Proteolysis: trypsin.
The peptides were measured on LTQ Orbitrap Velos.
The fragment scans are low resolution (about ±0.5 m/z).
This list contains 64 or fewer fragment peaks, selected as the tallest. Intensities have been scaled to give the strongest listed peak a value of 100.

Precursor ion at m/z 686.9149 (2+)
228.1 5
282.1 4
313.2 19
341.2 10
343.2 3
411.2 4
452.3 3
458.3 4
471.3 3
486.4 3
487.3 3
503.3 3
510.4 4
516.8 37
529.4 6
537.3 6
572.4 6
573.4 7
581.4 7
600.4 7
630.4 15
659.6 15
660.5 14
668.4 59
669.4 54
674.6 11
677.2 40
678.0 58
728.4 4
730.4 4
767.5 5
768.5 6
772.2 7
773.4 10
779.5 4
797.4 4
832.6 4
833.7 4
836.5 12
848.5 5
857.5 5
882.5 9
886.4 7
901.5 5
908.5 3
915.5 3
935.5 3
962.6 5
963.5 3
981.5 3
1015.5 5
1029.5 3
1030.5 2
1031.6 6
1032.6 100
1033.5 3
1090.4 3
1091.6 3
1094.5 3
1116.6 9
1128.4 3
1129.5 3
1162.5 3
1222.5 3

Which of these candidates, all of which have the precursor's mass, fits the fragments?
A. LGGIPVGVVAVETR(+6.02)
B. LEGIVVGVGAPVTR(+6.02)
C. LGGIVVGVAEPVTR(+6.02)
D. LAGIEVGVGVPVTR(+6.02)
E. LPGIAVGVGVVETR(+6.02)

The peptide is LGGIPVGVVAVETR(+6.02) (A). How many b and y ions match? 16 for A, 6 for B, 9 for C, 3 for D and 9 for E.

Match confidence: very high, 99%
Annotation: [(1032.6, "y10"), (678.0, "prec-H2O 2+"), (516.8, "y10 2+"), (313.2, "a4"), (630.4, "y13 2+"), (836.5, "y8"), (341.2, "b4"), (573.4, "y11 2+"), (581.4, "y5"), (537.3, "b6"), (1015.5, "y10-NH3"), (962.6, "b11"), (228.1, "b3"), (282.1, "y2"), (779.5, "y7"), (411.2, "y3"), (510.4, "y4"), (935.5, "y9"), (1091.6, "b12"), (1033.5, "y10 isotope"), (963.5, "b11 isotope")]